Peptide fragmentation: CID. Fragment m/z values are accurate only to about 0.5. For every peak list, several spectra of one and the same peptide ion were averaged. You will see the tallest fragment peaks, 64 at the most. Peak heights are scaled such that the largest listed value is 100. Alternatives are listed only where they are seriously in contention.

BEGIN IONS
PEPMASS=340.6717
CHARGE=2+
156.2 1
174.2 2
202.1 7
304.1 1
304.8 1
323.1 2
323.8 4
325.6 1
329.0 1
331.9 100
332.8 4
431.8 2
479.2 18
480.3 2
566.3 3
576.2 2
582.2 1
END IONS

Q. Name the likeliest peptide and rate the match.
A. {"NSFGGAK": 0.98}

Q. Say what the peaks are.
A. [(174.2, "a2+"), (202.1, "b2+"), (331.9, "prec-H2O++"), (479.2, "y5+"), (480.3, "y5+ M+1"), (566.3, "y6+")]

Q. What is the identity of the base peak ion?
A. The peak at m/z 331.9 comes from prec-H2O++, that is, the whole peptide after loss of water.

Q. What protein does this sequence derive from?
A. Phosphate acetyltransferase (pta, P0A9M8), residues 157 to 163.

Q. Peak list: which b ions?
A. b2.